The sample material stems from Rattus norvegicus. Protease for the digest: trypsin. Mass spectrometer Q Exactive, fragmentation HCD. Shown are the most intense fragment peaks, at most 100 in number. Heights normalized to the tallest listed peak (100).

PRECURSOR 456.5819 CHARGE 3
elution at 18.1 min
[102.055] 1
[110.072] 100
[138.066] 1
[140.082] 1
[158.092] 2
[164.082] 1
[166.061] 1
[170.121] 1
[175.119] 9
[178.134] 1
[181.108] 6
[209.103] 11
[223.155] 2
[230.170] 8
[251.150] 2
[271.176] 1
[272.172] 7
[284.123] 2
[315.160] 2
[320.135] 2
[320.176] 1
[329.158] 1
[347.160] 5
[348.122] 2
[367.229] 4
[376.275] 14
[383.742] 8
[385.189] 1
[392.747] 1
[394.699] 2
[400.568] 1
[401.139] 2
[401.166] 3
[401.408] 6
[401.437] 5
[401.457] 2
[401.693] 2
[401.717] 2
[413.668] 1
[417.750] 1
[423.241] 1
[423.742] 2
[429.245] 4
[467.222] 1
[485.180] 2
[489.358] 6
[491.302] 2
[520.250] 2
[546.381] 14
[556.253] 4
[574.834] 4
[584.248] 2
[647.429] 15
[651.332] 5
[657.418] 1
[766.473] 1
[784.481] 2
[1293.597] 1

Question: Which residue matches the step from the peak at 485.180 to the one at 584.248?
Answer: The observed gap, 99.068, agrees with the residue mass of valine (V), 99.068.

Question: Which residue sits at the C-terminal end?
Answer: Lysine, K.

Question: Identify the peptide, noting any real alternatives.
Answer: {"HAEM[Oxidation]VHTGLK[TMT6plex]": "very high, 99%"}

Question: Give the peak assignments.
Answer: 376.275 [y1], 489.358 [y2], 546.381 [y3], 647.429 [y4], 784.481 [y5], 392.747 [y5(2+)], 209.103 [b2], 485.180 [b4], 584.248 [b5], 766.473 [y5-18], 383.742 [y5-18(2+)], 320.135 [b3-18], 520.250 [b5-64], 181.108 [a2], 556.253 [a5], 348.122 [int AEM[Oxidation]], 102.055 [imm E], 110.072 [imm H], 230.170 [intact tag]

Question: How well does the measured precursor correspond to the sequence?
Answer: The calculated m/z comes out at 456.5816, for an error of +0.6 ppm.